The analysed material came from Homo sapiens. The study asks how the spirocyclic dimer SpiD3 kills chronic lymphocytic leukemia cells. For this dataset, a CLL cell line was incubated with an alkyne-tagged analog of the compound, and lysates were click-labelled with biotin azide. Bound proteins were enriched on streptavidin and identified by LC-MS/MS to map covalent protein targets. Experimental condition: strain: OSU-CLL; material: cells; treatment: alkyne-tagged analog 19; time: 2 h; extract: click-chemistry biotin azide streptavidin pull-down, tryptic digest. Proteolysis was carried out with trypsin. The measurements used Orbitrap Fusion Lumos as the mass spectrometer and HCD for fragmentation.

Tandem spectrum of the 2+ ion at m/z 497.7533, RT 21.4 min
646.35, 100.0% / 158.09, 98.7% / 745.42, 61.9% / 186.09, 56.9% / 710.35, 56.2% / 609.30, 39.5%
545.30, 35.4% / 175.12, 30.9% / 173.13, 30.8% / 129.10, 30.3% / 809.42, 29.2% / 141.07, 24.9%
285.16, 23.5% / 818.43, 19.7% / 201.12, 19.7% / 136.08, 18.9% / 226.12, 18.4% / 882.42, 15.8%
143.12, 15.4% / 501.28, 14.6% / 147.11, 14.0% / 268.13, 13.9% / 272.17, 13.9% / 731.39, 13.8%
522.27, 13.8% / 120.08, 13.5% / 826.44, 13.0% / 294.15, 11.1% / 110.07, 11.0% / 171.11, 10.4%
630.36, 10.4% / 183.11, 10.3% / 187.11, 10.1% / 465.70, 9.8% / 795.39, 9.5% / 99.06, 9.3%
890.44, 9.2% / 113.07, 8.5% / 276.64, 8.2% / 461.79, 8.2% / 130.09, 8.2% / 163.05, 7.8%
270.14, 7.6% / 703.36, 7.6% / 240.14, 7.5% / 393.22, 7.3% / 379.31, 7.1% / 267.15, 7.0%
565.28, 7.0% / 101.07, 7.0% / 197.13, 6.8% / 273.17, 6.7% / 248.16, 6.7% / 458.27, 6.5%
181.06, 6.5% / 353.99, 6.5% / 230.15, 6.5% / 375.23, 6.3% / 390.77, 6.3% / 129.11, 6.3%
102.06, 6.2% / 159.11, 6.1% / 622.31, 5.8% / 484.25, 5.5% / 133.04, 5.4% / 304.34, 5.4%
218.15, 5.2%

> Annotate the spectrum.
- 175.12: y_1 +R
- 375.23: y_3 +SI
- 522.27: y_4 +M(ox)
- 609.30: y_5 +S
- 710.35: y_6 +T
- 809.42: y_7 +V
- 186.09: b_2 +NA
- 285.16: b_3 +V
- 458.27: y_4-CH4SO
- 545.30: y_5-CH4SO
- 646.35: y_6-CH4SO
- 745.42: y_7-CH4SO
- 267.15: b_3-H2O
- 268.13: b_3-NH3
- 158.09: a_2
- 129.11: Imm-R

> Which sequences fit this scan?
NAVTSM(ox)SIR [almost certain, 99%]

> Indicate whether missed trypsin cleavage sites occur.
Zero.

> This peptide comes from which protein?
Hyccin (HYCC1, Q9BYI3), residues 315 to 323.

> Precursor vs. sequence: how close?
The error is +0.7 ppm relative to the theoretical m/z of 497.7529.

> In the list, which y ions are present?
y1, y3, y4, y5, y6 and y7.